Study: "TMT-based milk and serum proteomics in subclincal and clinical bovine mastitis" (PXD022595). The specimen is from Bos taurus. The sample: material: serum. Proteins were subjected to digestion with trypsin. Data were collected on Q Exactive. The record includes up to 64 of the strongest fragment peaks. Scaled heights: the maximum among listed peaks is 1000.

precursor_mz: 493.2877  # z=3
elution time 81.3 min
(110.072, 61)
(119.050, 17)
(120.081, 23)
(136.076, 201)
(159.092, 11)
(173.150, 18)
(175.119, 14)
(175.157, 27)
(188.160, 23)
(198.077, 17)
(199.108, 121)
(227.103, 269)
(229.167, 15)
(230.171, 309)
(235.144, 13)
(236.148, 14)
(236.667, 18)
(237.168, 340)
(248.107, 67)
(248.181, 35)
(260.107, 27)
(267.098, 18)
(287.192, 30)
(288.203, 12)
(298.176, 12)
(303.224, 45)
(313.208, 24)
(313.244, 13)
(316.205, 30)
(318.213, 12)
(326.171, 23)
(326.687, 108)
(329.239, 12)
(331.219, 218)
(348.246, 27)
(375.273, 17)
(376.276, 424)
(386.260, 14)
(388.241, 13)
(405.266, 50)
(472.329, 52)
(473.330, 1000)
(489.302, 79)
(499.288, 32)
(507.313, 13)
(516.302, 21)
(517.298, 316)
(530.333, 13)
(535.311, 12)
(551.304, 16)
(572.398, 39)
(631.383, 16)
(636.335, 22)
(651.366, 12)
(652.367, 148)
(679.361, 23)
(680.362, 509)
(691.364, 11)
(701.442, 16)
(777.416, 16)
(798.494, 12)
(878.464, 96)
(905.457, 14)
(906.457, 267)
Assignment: (tmt)-TWYPEVPK(tmt), 99%
Theoretical neutral mass: 1476.8382 Da; Precursor error: +2.0 ppm; Share of listed intensity explained: 82%; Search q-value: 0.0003; Measured neutral mass: 1476.841 Da; Order taken from the database: none
Annotation:
- 376.276: y1
- 473.330: y2
- 237.168: y2^2
- 572.398: y3
- 701.442: y4
- 798.494: y5
- 331.219: b1
- 517.298: b2
- 680.362: b3
- 777.416: b4
- 906.457: b5
- 499.288: b2-18
- 303.224: a1
- 489.302: a2
- 652.367: a3
- 878.464: a5
- 199.108: internal PE-28
- 227.103: internal PE
- 326.171: internal PEV
- 136.076: Imm-Y
- 159.092: Imm-W
- 230.171: whole tag